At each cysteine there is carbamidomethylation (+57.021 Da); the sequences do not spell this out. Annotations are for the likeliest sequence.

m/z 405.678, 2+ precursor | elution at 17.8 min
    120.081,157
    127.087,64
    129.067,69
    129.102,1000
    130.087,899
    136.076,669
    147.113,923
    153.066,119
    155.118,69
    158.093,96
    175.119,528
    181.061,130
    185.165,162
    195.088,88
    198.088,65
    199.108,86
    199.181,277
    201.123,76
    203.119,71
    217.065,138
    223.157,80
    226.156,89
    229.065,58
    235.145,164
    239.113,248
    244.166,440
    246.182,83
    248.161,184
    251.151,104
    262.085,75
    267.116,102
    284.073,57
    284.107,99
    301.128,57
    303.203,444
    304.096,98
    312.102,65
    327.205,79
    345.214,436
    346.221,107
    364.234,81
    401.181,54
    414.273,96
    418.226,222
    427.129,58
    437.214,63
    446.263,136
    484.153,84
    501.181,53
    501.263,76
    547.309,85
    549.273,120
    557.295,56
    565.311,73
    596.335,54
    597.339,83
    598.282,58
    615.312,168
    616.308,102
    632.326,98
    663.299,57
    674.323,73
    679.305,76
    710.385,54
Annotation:
y1+: 147.113
y2+: 246.182
y3+: 303.203
y4+: 418.226
y5+: 549.273
b2+: 262.085
y1-H2O+: 129.102
y1-NH3+: 130.087
b2-CH4SO+: 198.088
b5-CH4SO+: 501.181
int(MDG): 304.096
First choice: M(ox)NMDGVK (50%); else MNM(ox)DGVK (45%)
Localization is not certain.
Protein: Pyruvate dehydrogenase E1 component (aceE, B4F0Y8)
Organism: Proteus mirabilis
Neutral mass: 809.341 Da

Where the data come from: The study's record names Candida albicans and Proteus mirabilis HI4320. Sample conditions: strain: HI4320; medium: KBM cell culture medium; treatment: none (unconditioned medium); time: 5 h. The peptides result from digestion with trypsin. Mass spectrometer: Q Exactive HF.